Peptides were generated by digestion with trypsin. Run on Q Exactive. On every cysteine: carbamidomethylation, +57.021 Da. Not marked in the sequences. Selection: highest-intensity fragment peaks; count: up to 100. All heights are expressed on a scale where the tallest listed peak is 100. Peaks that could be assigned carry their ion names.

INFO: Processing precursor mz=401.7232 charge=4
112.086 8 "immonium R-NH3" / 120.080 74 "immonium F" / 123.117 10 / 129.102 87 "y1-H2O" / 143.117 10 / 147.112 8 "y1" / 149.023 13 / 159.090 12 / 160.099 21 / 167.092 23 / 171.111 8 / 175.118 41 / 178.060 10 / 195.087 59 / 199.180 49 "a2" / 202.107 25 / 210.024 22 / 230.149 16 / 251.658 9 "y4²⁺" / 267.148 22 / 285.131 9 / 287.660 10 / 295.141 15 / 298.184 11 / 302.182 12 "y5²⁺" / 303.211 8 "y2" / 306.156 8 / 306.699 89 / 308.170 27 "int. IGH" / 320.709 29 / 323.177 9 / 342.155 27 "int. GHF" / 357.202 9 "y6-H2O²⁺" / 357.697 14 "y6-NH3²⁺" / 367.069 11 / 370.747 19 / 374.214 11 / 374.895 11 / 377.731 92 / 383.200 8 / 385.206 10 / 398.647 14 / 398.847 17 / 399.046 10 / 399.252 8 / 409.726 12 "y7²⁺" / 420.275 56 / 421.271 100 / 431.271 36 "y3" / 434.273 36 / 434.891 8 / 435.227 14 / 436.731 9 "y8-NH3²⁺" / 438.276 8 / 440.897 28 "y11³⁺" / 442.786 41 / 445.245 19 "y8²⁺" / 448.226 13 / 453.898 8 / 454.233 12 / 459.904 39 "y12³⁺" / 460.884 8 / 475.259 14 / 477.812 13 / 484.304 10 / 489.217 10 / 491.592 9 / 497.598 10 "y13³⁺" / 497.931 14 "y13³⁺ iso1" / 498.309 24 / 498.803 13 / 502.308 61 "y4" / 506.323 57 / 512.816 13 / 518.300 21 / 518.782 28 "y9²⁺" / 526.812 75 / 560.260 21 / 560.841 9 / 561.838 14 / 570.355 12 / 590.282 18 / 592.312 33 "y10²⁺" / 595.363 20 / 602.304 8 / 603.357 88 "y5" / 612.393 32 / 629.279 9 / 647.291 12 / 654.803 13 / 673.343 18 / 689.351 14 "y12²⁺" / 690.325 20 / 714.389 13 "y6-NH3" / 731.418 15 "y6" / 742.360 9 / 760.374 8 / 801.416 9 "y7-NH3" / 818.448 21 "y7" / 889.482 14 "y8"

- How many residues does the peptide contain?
  14 residues.

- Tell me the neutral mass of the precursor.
  1602.864 Da, where the mass equals 4 times (m/z − 1.00728).

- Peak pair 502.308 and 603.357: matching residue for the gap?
  The spacing of 101.049 matches threonine (T), whose residue mass is 101.048.

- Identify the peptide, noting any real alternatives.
  IIGHFFASQTAQRK
Posterior probability: 0.99

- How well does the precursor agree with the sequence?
  The computed m/z is 401.7230; the error is therefore +0.4 ppm.

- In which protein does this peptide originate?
  Insulin-like growth factor 2 mRNA-binding protein 2 (IGF2BP2, Q9Y6M1, Homo sapiens), residues 561 to 574; the same sequence is also encoded elsewhere (other genes: 1).